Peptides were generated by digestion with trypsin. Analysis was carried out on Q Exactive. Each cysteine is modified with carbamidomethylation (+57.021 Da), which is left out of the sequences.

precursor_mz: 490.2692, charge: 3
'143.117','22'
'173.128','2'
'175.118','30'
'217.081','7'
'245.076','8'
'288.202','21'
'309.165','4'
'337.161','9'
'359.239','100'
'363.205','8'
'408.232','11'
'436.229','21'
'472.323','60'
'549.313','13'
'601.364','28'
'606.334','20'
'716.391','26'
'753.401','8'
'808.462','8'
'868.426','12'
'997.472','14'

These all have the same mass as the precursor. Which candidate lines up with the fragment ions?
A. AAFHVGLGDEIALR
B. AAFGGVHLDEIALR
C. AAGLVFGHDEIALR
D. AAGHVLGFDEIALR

D, AAGHVLGFDEIALR. The matched b and y ions number 9 for A, 9 for B, 9 for C and 13 for D.

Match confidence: 99%
Labelled peaks: [(175.118, "y1+"), (288.202, "y2+"), (359.239, "y3+"), (472.323, "y4+"), (601.364, "y5+"), (716.391, "y6+"), (337.161, "b4+"), (436.229, "b5+"), (549.313, "b6+"), (606.334, "b7+"), (753.401, "b8+"), (868.426, "b9+"), (997.472, "b10+"), (309.165, "a4+"), (408.232, "a5+"), (217.081, "int(DE-CO)"), (245.076, "int(DE)")]